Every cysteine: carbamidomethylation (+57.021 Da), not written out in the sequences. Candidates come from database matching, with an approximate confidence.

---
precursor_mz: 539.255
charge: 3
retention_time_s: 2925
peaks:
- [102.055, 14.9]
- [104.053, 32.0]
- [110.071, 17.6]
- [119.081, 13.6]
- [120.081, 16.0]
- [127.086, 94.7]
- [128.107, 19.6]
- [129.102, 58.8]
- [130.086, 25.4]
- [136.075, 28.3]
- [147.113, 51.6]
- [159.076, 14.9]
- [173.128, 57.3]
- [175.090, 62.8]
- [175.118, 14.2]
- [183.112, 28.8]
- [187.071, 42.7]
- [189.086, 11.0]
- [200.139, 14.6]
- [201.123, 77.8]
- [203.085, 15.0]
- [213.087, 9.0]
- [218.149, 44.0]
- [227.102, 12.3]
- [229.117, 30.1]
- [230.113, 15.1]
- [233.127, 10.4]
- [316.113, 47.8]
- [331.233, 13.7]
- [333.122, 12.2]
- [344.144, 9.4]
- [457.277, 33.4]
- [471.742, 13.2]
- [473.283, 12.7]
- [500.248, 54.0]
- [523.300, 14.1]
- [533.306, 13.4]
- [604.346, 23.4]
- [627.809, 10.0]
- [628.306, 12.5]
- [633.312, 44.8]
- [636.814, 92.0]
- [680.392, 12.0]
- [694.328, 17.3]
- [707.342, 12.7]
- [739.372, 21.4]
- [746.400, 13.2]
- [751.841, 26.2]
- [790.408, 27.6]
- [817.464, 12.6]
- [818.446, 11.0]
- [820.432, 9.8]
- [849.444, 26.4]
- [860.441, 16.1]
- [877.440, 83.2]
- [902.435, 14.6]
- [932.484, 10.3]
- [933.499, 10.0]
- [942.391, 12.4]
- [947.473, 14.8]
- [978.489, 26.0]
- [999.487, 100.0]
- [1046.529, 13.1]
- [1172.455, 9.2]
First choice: AMGEEVPYTDGYKR
Confidence: 0.90
Calculated monoisotopic mass: 1614.7348 Da
Intensity explained: 25%
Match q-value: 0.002
Order not fixed by the main ion series: A1-M2, G3-V6, T9-D10, G11-K13
Peak annotations:
mz,ion
102.055,E immonium
104.053,M immonium
136.075,Y immonium
175.090,a2
175.118,y1
203.085,b2
316.113,int(GEE)
500.248,y8(2+)
523.300,y4
707.342,y12(2+)
739.372,y6
902.435,y7
999.487,y8
Likely also present: VTSGEFPNVK (2+, m/z 539.28): y1 147.113, b2 201.123, y4 457.277, y5 604.346, y7 790.408, y8 877.440, y9 978.489

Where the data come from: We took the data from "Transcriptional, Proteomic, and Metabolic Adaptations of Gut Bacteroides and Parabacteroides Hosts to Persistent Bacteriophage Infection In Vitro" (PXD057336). Proteolysis was carried out with trypsin. The instrument in this experiment was Orbitrap Exploris 480; ions were fragmented by HCD.